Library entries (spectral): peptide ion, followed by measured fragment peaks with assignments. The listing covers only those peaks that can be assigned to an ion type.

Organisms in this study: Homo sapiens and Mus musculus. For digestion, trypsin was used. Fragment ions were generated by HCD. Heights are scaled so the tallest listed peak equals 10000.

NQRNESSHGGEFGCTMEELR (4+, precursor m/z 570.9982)
[110.0713] 2290 [immonium H]
[120.0807] 3726 [immonium F]
[175.1190] 2019 [y1]
[205.1002] 1061 [int(TM-CO)]
[233.0958] 647 [int(TM)]
[288.2030] 3240 [y2]
[339.1681] 1055 [y5 2+]
[417.2446] 3152 [y3]
[477.2099] 731 [b8 2+]
[505.7238] 1060 [b9 2+]
[534.2347] 977 [b10 2+]
[546.2880] 10000 [y4]
[590.2444] 619 [y16 3+]
[598.7549] 8198 [b11 2+]
[642.2935] 580 [b5]
[659.3213] 441 [y5-H2O]
[663.7828] 579 [b12-NH3 2+]
[672.2885] 3091 [b12 2+]
[677.3280] 5684 [y5]
[691.7979] 499 [b13-H2O 2+]
[692.2922] 564 [b13-NH3 2+]
[700.8005] 6494 [b13 2+]
[752.3046] 4209 [b14 2+]
[776.8318] 524 [y14 2+]
[777.3300] 593 [y14 2+ isotope]
[778.3742] 2108 [y6]
[793.8253] 2703 [b15-H2O 2+]
[798.3495] 623 [b7-H2O]
[802.8258] 1841 [b15 2+]
[816.3572] 1492 [b7]
[881.3923] 633 [y7]
[953.4188] 1621 [b8]
Estimated confidence: almost certain, 99%